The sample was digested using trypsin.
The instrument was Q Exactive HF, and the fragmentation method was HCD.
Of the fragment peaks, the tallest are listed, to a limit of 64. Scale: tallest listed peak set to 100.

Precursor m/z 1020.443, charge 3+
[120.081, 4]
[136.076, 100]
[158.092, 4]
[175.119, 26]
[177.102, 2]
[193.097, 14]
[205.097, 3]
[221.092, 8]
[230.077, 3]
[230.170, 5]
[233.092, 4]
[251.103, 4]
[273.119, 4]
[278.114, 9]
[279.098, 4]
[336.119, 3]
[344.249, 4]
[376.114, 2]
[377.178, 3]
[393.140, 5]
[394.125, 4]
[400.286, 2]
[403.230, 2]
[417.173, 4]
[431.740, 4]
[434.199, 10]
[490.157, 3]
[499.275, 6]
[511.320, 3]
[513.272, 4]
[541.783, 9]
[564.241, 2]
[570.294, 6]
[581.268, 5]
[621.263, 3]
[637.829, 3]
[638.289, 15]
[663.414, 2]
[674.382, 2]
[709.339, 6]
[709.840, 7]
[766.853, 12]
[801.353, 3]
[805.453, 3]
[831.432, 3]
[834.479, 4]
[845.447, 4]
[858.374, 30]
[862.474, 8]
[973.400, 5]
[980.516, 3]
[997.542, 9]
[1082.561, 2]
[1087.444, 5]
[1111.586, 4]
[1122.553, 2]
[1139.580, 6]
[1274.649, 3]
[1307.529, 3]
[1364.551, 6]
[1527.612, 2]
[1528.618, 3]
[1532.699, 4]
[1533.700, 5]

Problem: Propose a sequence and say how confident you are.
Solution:
#1 [TMT6plex]-R[Methyl]GAYGGGYGGYDDYGGYNDGYGFGSDR [good]

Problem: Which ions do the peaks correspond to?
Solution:
mz,ion
175.119,y(1)
377.178,y(3)
434.199,y(4)
581.268,y(5)
638.289,y(6)
801.353,y(7)
858.374,y(8)
973.400,y(9)
1087.444,y(10)
1307.529,y(12)
1364.551,y(13)
1527.612,y(14)
400.286,b(1)
805.453,b(6)
403.230,b(6)++
862.474,b(7)
431.740,b(7)++
513.272,b(8)++
1082.561,b(9)
541.783,b(9)++
1139.580,b(10)
570.294,b(10)++
709.339,b(12)++
1532.699,b(13)
766.853,b(13)++
158.092,y(1)-NH3
273.119,y(2)-NH3
417.173,y(4)-NH3
564.241,y(5)-NH3
621.263,y(6)-NH3
511.320,b(3)-NH3
674.382,b(4)-NH3
845.447,b(7)-NH3
1122.553,b(10)-NH3
834.479,a(7)
1111.586,a(10)
177.102,int. GF-CO
193.097,int. YG-CO
205.097,int. GF
221.092,int. YG
230.077,int. ND
251.103,int. YD-CO
278.114,int. YN
279.098,int. YD
336.119,int. GYD
393.140,int. YND
394.125,int. YDD
120.081,F immonium
136.076,Y immonium
230.170,intact tag
709.840,b(12)++ M+1
1528.618,y(14) M+1
1533.700,b(13) M+1

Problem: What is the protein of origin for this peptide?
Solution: Heterogeneous nuclear ribonucleoprotein H2 (Hnrnph2, P70333), residues 233 to 259.

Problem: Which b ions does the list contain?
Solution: b1, b6, b7, b8, b9, b10, b12 and b13.

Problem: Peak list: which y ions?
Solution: y1, y3, y4, y5, y6, y7, y8, y9, y10, y12, y13 and y14.